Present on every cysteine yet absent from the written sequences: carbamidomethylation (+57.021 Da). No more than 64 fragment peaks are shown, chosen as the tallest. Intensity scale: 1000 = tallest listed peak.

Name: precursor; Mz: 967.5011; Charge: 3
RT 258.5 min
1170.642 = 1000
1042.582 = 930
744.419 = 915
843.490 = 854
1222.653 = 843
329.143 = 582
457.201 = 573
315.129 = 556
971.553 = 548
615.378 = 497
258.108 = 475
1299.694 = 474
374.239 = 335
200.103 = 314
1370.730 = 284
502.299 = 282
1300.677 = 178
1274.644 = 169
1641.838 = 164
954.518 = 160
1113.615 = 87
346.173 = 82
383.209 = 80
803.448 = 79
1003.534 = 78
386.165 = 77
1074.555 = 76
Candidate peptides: {"AAGEQPWVIGHIAEAAEGAAQVELQNLK": "almost certain"}
Modifications: none; Chemical formula: C128H202N36O41; Intensity explained: 94%; Bonds covered: 15 of 27; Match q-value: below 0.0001; Protein: Phosphoribosylformylglycinamidine cyclo-ligase (purM, Q88MA9); Precursor neutral mass: 2899.481 Da; Order not fixed by the main ion series: A1-G3, P6-I12, A13-A15, N26-K28
Assignments:
200.103 b3
258.108 EQ internal
315.129 GEQ internal
329.143 b4
374.239 y3
383.209 PWV internal
386.165 AGEQ internal
457.201 b5
502.299 y4
615.378 y5
744.419 y6
843.490 y7
954.518 y8-NH3
971.553 y8
1042.582 y9
1113.615 y10
1170.642 y11
1222.653 y23(2+)
1299.694 y12
1370.730 y13
1641.838 y16

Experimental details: The material is from Pseudomonas putida KT2440. Sample conditions: strain: PaW85 (KT2440 isogenic); material: whole cells; genotype: truA deletion; medium: M9 glucose + casamino acids; time: mid-log phase. Digested with trypsin. Which instrument? LTQ Orbitrap XL.